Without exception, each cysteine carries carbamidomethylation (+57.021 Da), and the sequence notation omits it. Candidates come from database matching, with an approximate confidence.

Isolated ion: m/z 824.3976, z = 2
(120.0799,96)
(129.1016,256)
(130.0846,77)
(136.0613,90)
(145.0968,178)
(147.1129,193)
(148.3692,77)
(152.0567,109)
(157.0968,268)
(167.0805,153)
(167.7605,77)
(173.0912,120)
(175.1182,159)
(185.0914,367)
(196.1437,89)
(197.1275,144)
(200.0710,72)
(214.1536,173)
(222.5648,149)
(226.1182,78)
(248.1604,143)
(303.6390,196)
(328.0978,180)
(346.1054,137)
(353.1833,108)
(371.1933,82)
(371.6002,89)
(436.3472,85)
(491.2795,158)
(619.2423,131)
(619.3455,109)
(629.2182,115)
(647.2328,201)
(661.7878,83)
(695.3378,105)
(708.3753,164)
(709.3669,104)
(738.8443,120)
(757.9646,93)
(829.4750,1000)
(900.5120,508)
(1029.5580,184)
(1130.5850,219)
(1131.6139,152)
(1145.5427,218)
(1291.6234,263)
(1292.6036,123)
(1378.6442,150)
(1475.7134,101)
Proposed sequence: none found
Neutral mass: 1646.781 Da

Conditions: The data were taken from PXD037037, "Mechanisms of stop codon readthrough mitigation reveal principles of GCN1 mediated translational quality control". The study's record names Caenorhabditis elegans and Homo sapiens. The protease used was trypsin. Instrument: Q Exactive HF; fragmentation: HCD.